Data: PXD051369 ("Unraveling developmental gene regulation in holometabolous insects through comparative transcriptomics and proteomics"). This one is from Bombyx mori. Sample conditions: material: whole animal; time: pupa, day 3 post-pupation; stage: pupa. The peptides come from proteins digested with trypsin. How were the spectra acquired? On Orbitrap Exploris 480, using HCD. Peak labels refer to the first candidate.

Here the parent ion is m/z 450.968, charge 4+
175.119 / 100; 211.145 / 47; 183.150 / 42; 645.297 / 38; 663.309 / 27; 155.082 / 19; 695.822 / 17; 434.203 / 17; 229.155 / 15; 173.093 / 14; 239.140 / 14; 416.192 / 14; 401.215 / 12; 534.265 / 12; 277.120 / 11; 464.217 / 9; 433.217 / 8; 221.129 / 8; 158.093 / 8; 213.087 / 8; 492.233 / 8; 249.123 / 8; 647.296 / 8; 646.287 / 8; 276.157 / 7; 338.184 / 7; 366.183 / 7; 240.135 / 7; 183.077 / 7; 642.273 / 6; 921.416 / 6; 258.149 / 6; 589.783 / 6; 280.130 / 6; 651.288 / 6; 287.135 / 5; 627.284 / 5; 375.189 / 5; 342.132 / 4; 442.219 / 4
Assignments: 276.157 y2 +EK; 492.233 y4 +SE; 375.189 y6 2+ +EK; 921.416 y8 +GD; 589.783 y10 2+ +EK; 647.296 y11 2+ +D; 695.822 y12 2+ +P; 464.217 y12 3+; 534.265 y14 3+ +PL; 258.149 y2-H2O; 366.183 y6-H2O 2+; 183.077 b2-H2O; 280.130 b3-H2O; 173.093 a2; 342.132 int PDE; 642.273 int PDEKGD
Candidates:
#1 EAPLPDEKGDEKSEEK	0.99
Elemental formula: C75H121N19O32; Theoretical neutral mass: 1799.8425 Da; Neutral mass: 1799.843 Da